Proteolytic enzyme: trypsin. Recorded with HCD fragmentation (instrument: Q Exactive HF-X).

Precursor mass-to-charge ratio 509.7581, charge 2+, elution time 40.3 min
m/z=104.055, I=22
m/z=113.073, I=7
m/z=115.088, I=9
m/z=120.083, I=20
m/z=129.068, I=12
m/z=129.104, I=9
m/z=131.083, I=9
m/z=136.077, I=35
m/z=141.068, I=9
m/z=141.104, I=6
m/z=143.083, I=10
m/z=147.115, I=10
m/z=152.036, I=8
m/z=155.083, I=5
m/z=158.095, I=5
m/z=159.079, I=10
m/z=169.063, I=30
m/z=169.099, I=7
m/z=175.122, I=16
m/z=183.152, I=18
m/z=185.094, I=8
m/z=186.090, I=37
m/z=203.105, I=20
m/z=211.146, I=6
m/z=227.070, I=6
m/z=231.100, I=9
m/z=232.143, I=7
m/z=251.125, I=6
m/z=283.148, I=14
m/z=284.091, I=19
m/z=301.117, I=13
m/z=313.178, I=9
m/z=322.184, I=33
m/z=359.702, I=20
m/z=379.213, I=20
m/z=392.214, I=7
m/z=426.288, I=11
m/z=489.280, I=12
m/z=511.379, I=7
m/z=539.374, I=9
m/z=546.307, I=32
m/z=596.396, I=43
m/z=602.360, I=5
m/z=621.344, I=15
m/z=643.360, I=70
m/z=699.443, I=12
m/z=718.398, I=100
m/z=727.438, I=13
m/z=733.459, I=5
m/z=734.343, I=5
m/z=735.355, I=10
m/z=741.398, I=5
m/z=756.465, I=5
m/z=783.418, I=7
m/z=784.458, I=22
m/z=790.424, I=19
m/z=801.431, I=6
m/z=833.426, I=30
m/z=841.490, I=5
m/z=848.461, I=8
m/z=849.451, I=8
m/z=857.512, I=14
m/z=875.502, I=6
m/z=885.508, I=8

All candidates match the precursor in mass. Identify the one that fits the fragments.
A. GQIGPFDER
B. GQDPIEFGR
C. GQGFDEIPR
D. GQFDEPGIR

Candidate B.

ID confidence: 99%
Fragment ions:
* 718.40 = y_6
* 186.09 = b_2
* 169.06 = b_2-NH3
* 833.43 = y_7
* 379.21 = y_3
* 359.70 = y_6++
* 120.08 = imm(F)
* 284.09 = b_3-NH3
* 175.12 = y_1
* 621.34 = y_5
* 301.12 = b_3
* 232.14 = y_2
* 158.10 = a_2
Probably co-isolated: RVIGIGMGTPGTVNR (3+), giving b_4 426.29, y_4 489.28, b_5 539.37, y_5 546.31, b_6 596.40, y_6 643.36, b_7 727.44, b_8 784.46, y_8 801.43, b_9 885.51